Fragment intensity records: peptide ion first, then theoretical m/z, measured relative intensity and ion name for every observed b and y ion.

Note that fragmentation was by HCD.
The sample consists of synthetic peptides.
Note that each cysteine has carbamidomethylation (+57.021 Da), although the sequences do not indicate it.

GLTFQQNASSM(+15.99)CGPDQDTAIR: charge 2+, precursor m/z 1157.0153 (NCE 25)
(175.119,490) <y1>;
(272.160,150) <b3>;
(288.203,210) <y2>;
(460.288,150) <y4>;
(575.315,519) <y5>;
(675.346,190) <b6>;
(789.389,140) <b7>;
(860.426,180) <b8>;
(883.875,140) <y16(2+)>;
(915.453,350) <y8>;
(947.905,150) <y17(2+)>;
(972.474,659) <y9>;
(1021.439,569) <y18(2+)>;
(1071.963,220) <y19(2+)>;
(1132.505,470) <y10>;
(1279.541,370) <y11>;
(1366.573,629) <y12>;
(1453.605,999) <y13>;
(1524.642,420) <y14>;
(1638.685,549) <y15>;
(1766.743,340) <y16>

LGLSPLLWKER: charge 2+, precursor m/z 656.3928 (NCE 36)
(171.113,140) <b2>;
(175.119,150) <y1>;
(284.197,80) <b3>;
(304.162,60) <y2>;
(371.229,60) <b4>;
(422.756,30) <y6(2+)>;
(432.257,110) <y3>;
(468.282,10) <b5>;
(471.282,280) <y7(2+)>;
(514.798,110) <y8(2+)>;
(571.340,10) <y9(2+)>;
(581.366,20) <b6>;
(599.851,20) <y10(2+)>;
(618.336,370) <y4>;
(731.420,430) <y5>;
(844.504,210) <y6>;
(941.557,999) <y7>;
(1028.589,380) <y8>;
(1141.673,40) <y9>;
(1198.694,110) <y10>

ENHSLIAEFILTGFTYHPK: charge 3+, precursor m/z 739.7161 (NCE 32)
(147.113,80) <y1>;
(244.093,10) <b2>;
(244.166,400) <y2>;
(381.152,100) <b3>;
(381.224,250) <y3>;
(383.198,20) <b7(2+)>;
(396.706,50) <y6(2+)>;
(425.216,40) <y7(2+)>;
(447.719,120) <b8(2+)>;
(468.184,90) <b4>;
(475.740,90) <y8(2+)>;
(521.254,250) <b9(2+)>;
(532.282,30) <y9(2+)>;
(544.288,120) <y4>;
(577.796,50) <b10(2+)>;
(581.268,200) <b5>;
(588.824,20) <y10(2+)>;
(645.336,240) <y5>;
(684.862,30) <b12(2+)>;
(694.352,310) <b6>;
(765.389,210) <b7>;
(792.404,350) <y6>;
(849.425,829) <y7>;
(894.432,599) <b8>;
(950.473,999) <y8>;
(1041.500,939) <b9>;
(1063.557,559) <y9>;
(1154.584,450) <b10>;
(1176.641,90) <y10>;
(1267.668,60) <b11>;
(1323.710,30) <y11>

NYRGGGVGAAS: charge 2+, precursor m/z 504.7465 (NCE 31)
(106.050,180) <y1>;
(177.087,480) <y2>;
(248.124,10) <y3>;
(305.146,20) <y4>;
(352.677,20) <b7(2+)>;
(366.193,10) <y9(2+)>;
(381.188,140) <b8(2+)>;
(416.707,270) <b9(2+)>;
(434.215,30) <b3>;
(452.225,40) <b10(2+)>;
(491.236,10) <b4>;
(548.258,20) <b5>;
(605.279,50) <b6>;
(704.347,210) <b7>;
(731.379,30) <y9>;
(761.369,420) <b8>;
(832.406,999) <b9>;
(903.443,100) <b10>

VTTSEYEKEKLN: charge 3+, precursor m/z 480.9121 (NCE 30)
(133.061,609) <y1>;
(201.123,300) <b2>;
(246.145,190) <y2>;
(374.240,70) <y3>;
(462.245,130) <y7(2+)>;
(503.282,240) <y4>;
(526.767,150) <y8(2+)>;
(570.283,410) <y9(2+)>;
(620.806,999) <y10(2+)>;
(631.377,170) <y5>;
(671.330,829) <y11(2+)>;
(760.420,190) <y6>;
(923.483,210) <y7>;
(1052.526,90) <y8>;
(1139.558,100) <y9>

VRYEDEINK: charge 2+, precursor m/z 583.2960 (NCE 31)
(147.113,240) <y1>;
(256.177,50) <b2>;
(261.156,360) <y2>;
(332.158,20) <b5(2+)>;
(374.240,60) <y3>;
(396.680,30) <b6(2+)>;
(503.282,80) <y4>;
(548.283,80) <b4>;
(618.309,30) <y5>;
(663.310,460) <b5>;
(792.352,999) <b6>;
(905.436,490) <b7>;
(910.415,50) <y7>;
(1019.479,290) <b8>

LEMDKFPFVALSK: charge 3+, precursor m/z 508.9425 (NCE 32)
(147.113,240) <y1>;
(234.145,320) <y2>;
(243.134,420) <b2>;
(347.229,150) <y3>;
(374.174,20) <b3>;
(381.231,160) <y7(2+)>;
(418.266,380) <y4>;
(431.212,20) <b7(2+)>;
(454.766,30) <y8(2+)>;
(489.201,20) <b4>;
(517.334,280) <y5>;
(518.813,80) <y9(2+)>;
(576.327,80) <y10(2+)>;
(617.296,20) <b5>;
(641.847,200) <y11(2+)>;
(664.403,160) <y6>;
(706.368,160) <y12(2+)>;
(761.456,999) <y7>;
(764.365,140) <b6>;
(908.524,330) <y8>;
(1008.486,40) <b8>;
(1036.619,40) <y9>;
(1151.646,60) <y10>;
(1178.591,10) <b10>

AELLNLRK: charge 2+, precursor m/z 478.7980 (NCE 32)
(147.113,30) <y1>;
(201.087,939) <b2>;
(265.674,20) <y4(2+)>;
(303.214,60) <y2>;
(314.171,250) <b3>;
(322.216,110) <y5(2+)>;
(378.758,330) <y6(2+)>;
(416.298,120) <y3>;
(443.279,130) <y7(2+)>;
(530.341,849) <y4>;
(541.298,20) <b5>;
(643.425,999) <y5>;
(654.382,30) <b6>;
(756.509,929) <y6>;
(810.483,30) <b7>;
(885.552,80) <y7>

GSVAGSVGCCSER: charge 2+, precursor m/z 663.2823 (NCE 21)
(175.119,30) <y1>;
(244.129,140) <b3>;
(315.166,300) <b4>;
(372.188,80) <b5>;
(391.194,30) <y3>;
(459.220,80) <b6>;
(506.203,30) <y9(2+)>;
(541.721,390) <y10(2+)>;
(551.224,60) <y4>;
(558.288,130) <b7>;
(591.255,150) <y11(2+)>;
(615.310,40) <b8>;
(634.772,10) <y12(2+)>;
(711.255,130) <y5>;
(768.276,999) <y6>;
(867.345,310) <y7>;
(954.377,240) <y8>;
(1011.398,699) <y9>;
(1082.435,250) <y10>;
(1151.446,10) <b12>

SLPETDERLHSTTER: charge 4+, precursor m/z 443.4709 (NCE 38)
(175.119,569) <y1>;
(201.123,210) <b2>;
(304.162,100) <y2>;
(365.678,70) <y6(2+)>;
(376.863,30) <y9(3+)>;
(405.209,170) <y3>;
(422.220,20) <y7(2+)>;
(500.270,210) <y8(2+)>;
(506.257,190) <y4>;
(524.253,50) <y13(3+)>;
(564.791,999) <y9(2+)>;
(593.289,410) <y5>;
(622.305,110) <y10(2+)>;
(672.829,460) <y11(2+)>;
(730.348,220) <y6>;
(737.350,539) <y12(2+)>;
(843.432,160) <y7>